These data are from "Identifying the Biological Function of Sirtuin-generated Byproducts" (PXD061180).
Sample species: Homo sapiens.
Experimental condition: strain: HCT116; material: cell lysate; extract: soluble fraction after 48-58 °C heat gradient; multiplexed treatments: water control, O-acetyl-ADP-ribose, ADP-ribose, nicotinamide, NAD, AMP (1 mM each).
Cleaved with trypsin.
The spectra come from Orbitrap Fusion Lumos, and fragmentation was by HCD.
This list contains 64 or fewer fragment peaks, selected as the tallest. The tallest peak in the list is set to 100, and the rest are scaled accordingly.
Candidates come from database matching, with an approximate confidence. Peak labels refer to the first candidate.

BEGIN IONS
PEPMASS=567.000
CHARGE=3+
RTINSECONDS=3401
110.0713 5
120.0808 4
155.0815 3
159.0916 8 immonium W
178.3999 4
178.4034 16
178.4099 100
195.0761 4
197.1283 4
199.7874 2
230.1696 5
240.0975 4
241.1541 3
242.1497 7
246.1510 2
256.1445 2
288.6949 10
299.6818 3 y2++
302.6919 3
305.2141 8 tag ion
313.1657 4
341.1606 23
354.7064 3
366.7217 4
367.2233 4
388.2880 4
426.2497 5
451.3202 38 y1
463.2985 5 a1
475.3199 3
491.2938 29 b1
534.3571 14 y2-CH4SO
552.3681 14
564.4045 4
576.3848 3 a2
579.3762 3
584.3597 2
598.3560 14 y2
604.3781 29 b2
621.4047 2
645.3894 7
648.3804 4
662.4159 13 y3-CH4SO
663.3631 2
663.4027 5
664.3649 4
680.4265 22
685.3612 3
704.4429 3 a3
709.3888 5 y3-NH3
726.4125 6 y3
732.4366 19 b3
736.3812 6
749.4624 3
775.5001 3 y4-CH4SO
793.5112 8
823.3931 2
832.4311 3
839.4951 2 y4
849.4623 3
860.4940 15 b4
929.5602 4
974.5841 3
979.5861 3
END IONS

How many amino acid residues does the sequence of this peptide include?
Peptide length = 8 residues.

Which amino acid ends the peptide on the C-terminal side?
Lysine, symbol K.

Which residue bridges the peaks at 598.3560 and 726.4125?
The spacing of 128.0565 matches glutamine (Q), whose residue mass is 128.0586.

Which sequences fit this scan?
[+304.2071]-WLQQLQM[+15.9949]K[+304.2071]
Conf.: firm

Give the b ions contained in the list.
b1, b2, b3 and b4.

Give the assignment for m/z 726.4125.
Ion y3 is the peak at m/z 726.4125: the last 3 residues (QMK), charge 1+.